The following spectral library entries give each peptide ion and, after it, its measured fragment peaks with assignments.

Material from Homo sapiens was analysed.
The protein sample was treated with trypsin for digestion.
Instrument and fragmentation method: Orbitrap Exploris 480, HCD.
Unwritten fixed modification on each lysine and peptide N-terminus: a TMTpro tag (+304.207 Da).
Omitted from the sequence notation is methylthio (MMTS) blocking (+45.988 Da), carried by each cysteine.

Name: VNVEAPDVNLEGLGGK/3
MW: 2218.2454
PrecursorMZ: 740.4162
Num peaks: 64
110.072 20
120.081 14
124.746 5
136.076 22
159.092 7
169.098 6 int AP
175.119 9
185.092 13 int PD-CO
190.053 7
200.140 9 int NL-CO
213.087 47 int PD
226.664 13
226.672 7
227.103 7
228.135 7 int NL
230.170 20
233.181 8
251.119 6
256.131 5
281.052 9
282.108 5
284.124 11 int APD
284.160 7
299.062 13
305.215 26 cleaved tag
312.156 25 int PDV
323.225 6
324.157 6
331.451 6
359.029 8
376.288 7 a_1
381.178 8
388.288 11
404.283 23 b_1
409.241 8
418.298 26
426.199 27 int PDVN
451.320 19 y_1
459.759 6
508.342 26 y_2
509.239 6
518.326 24 b_2
552.912 6
565.363 52 y_3
590.348 7
611.231 5
617.394 33 b_3
643.412 18
678.448 7 y_4
691.396 16
718.441 6 y_5-NH3
735.469 19 y_5
746.437 63 b_4
759.110 6
787.482 6
804.477 7
805.474 7
817.474 100 b_5
1029.553 20 b_7
1075.530 7
1120.598 5
1506.741 6
1974.263 7
2115.886 7
Match confidence: 0.99